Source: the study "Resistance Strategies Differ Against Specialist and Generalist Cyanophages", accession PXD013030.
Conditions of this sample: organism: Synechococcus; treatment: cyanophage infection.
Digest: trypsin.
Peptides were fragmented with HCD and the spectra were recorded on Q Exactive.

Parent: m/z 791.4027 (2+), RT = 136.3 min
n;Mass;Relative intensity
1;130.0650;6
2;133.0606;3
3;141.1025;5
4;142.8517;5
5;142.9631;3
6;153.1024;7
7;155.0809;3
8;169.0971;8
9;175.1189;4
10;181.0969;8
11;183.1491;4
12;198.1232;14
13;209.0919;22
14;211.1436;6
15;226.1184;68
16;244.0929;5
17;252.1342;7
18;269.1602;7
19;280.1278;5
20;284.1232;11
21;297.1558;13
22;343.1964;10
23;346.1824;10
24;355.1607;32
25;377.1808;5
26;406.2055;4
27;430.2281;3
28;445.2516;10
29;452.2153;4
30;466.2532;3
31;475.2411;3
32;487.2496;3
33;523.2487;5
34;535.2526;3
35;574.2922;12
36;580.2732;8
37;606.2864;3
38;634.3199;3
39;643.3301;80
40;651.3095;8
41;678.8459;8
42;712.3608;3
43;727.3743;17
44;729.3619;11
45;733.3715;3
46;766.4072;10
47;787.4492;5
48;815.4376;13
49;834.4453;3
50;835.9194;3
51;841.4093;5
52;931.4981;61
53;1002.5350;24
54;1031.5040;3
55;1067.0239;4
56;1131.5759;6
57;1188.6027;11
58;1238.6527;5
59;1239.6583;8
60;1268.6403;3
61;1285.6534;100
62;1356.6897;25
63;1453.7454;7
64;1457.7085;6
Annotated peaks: y1 (175.1189) | y3 (346.1824) | y4 (445.2516) | y5 (574.2922) | y7 (834.4453) | y8 (931.4981) | y8++ (466.2532) | y9 (1002.5350) | y10 (1131.5759) | y11 (1188.6027) | y12 (1285.6534) | y12++ (643.3301) | y13 (1356.6897) | y13++ (678.8459) | y14 (1453.7454) | y14++ (727.3743) | b2 (226.1184) | b3 (297.1558) | b6 (580.2732) | b7 (651.3095) | y12-H2O++ (634.3199) | a2 (198.1232) | a3 (269.1602) | int. PA-CO (141.1025) | int. PG (155.0809) | int. PA (169.0971) | int. PGE (284.1232) | int. APGE (355.1607) | int. PAPGE (452.2153) | int. PAPGEA (523.2487)
Matches:
* (+57.02)-APAPGEAPFIEVGNR, probability 70%